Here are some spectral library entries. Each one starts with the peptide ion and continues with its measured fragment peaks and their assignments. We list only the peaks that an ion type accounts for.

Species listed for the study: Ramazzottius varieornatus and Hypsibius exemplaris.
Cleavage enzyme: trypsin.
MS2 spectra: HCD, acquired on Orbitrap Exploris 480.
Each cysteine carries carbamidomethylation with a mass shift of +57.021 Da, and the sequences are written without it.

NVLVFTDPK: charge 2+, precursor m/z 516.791
120.081 7% "imm. F";
129.102 9% "y1-H2O";
147.113 9% "y1";
185.165 10% "int. VL-CO";
186.124 100% "a2";
189.088 3% "int. TD-CO";
199.071 16% "int. TD-H2O";
213.160 6% "int. VL";
214.119 41% "b2";
217.082 18% "int. TD";
226.155 8% "y2-H2O";
244.166 80% "y2";
327.205 15% "b3";
359.193 4% "y3";
364.151 6% "int. FTD";
460.243 8% "y4";
607.310 23% "y5";
706.380 26% "y6";
819.463 50% "y7"
Probability correct: 99%

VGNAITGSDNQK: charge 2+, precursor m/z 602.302
129.102 5% "a2";
130.086 2% "y1-NH3";
147.112 2% "y1";
157.097 10% "b2";
158.091 7% "int. NA-CO";
172.072 7% "int. GN";
186.087 7% "int. NA";
243.109 19% "int. NQ";
243.143 2% "a3";
257.161 1% "y2-H2O";
258.143 3% "y2-NH3";
271.140 34% "b3";
275.172 3% "y2";
299.173 4% "int. NAI";
314.182 17% "a4";
324.168 2% "b4-H2O";
325.150 2% "b4-NH3";
342.177 33% "b4";
356.193 7% "int. GNAI";
372.188 2% "y3-NH3";
389.213 9% "y3";
427.267 8% "a5";
438.237 3% "b5-NH3";
455.261 4% "b5";
504.241 5% "y4";
574.250 1% "y5-NH3";
591.275 7% "y5";
593.299 2% "parent-H2O 2+";
631.265 2% "y6-NH3";
648.296 32% "y6";
731.329 5% "y7-H2O";
732.317 8% "y7-NH3";
749.342 100% "y7";
844.420 3% "y8-H2O";
862.426 40% "y8";
933.463 15% "y9";
1047.501 3% "y10";
1087.508 4% "y11-NH3";
1104.529 10% "y11"
Probability correct: 99%

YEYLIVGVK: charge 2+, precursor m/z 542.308
129.103 9% "y1-H2O";
136.076 100% "imm. Y";
147.113 9% "y1";
265.119 57% "a2";
270.182 4% "int. IVG";
277.154 10% "int. YL";
293.113 28% "b2";
303.203 17% "y3";
369.253 4% "int. IVGV";
390.241 5% "int. YLI";
402.272 19% "y4";
515.356 19% "y5";
791.506 48% "y7";
902.542 4% "y8-H2O";
920.543 15% "y8"
Probability correct: 99%

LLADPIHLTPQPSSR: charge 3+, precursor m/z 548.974
199.181 100% "a2";
226.120 9% "int. PQ";
227.175 24% "b2";
251.148 6% "int. IH";
284.124 9% "int. ADP";
348.205 9% "int. PIH";
446.237 27% "y4";
511.775 30% "y9 2+";
607.834 7% "y11-H2O 2+";
616.845 22% "y11 2+";
617.347 24% "y11 2+ iso1";
671.345 54% "y6";
709.870 33% "y13 2+";
766.412 13% "y14 2+";
766.915 18% "y14 2+ iso1";
772.397 52% "y7";
885.475 41% "y8";
1022.545 36% "y9"
Probability correct: 99%